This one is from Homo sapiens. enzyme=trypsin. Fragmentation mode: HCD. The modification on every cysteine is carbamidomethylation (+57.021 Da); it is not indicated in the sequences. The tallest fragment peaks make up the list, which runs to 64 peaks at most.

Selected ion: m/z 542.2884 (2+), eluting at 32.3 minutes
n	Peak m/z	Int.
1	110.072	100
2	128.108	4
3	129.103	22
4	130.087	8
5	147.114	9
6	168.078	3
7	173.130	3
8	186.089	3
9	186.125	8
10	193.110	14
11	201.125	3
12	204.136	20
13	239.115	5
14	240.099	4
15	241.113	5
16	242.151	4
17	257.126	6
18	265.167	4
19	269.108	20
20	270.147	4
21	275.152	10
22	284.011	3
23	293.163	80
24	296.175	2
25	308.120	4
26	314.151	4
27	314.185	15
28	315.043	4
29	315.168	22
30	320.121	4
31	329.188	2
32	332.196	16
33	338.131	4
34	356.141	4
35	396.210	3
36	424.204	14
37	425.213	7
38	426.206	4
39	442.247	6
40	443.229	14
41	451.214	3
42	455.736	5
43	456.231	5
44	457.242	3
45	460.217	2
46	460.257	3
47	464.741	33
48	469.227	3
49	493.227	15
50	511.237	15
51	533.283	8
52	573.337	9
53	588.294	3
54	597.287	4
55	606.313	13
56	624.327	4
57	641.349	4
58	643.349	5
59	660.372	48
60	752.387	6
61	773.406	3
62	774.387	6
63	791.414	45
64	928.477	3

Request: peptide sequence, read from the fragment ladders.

The precursor, m/z 542.2884 with charge state 2+, has neutral mass 1082.562 Da.

y series | from C-terminus | start H2O + H+ (19.018):
y1 147.114: +128.096 = K
y2 204.136: +57.022 = G
y3 332.196: +128.060 = Q
y4 460.257: +128.061 = Q
y5 573.337: +113.080 = L/I
y6 660.372: +87.035 = S
y7 791.414: +131.042 = M
y8 928.477: +137.063 = H
Whole peptide (MH+) minus the last y ion: 155.09 = L/I with the terminal +42.01

b ladder, read from the N-terminal end, beginning with a proton (1.007):
b(n) 293.163: +292.156 = a stretch of undetermined residues
b(n) 424.204: +131.041 = M
b(n) 511.237: +87.033 = S
b(n) 624.327: +113.090 = L/I
b(n) 752.387: +128.060 = Q
Step from the last b ion to MH+ less water: 313.17 = a stretch of undetermined residues

Peptide match [+42.0106]-LHMSLQQGK; calc. mass 1082.554 Da. These steps cannot tell L from I.

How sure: 0.99
Peak annotations: 147.11 y1+ | 204.14 y2+ | 332.20 y3+ | 460.26 y4+ | 573.34 y5+ | 660.37 y6+ | 791.41 y7+ | 396.21 y7++ | 928.48 y8+ | 464.74 y8++ | 293.16 b2+ | 424.20 b3+ | 511.24 b4+ | 624.33 b5+ | 752.39 b6+ | 129.10 y1-H2O+ | 130.09 y1-NH3+ | 186.13 y2-H2O+ | 314.19 y3-H2O+ | 315.17 y3-NH3+ | 442.25 y4-H2O+ | 443.23 y4-NH3+ | 643.35 y6-NH3+ | 773.41 y7-H2O+ | 774.39 y7-NH3+ | 455.74 y8-H2O++ | 456.23 y8-NH3++ | 275.15 b2-H2O+ | 493.23 b4-H2O+ | 606.31 b5-H2O+ | 128.11 a1+ | 265.17 a2+ | 533.28 prec-H2O++ | 173.13 internal SL-CO | 186.09 internal QG | 201.13 internal SL | 241.11 internal HM-CO | 242.15 internal LQ | 257.13 internal QQ | 269.11 internal HM | 338.13 internal HMS-H2O | 356.14 internal HMS | 457.24 internal SLQQ | 469.23 internal HMSL | 110.07 imm. H